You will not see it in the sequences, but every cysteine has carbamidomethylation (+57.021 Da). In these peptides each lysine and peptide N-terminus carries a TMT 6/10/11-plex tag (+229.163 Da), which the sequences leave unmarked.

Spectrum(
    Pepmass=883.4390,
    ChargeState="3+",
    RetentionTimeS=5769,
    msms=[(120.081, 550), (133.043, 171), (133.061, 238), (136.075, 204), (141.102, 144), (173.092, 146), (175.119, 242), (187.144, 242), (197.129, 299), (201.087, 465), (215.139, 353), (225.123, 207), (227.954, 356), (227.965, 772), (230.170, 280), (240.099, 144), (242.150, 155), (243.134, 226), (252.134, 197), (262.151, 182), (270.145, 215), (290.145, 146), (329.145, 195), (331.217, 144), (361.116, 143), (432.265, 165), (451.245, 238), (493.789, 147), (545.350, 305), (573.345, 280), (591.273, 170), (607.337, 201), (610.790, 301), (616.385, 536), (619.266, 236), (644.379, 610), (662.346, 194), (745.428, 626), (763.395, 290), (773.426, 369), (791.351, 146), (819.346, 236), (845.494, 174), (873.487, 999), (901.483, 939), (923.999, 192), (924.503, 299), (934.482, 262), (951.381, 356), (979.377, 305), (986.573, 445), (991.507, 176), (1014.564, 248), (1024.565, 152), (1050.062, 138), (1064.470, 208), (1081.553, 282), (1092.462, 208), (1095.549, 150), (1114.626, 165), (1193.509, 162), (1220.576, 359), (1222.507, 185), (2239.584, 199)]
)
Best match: unidentified

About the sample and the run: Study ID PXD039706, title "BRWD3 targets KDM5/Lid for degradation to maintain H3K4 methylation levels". The material is from Drosophila melanogaster. Conditions of this sample: material: embryos; time: 18-24 h after egg laying; extract: anti-HA immunoprecipitation; mixed conditions: BRWD3-HA IP and Oregon-R control IP, 3 replicates each. Digestion protease: trypsin. Mass spectrometer: Orbitrap Fusion. Fragmentation method: HCD.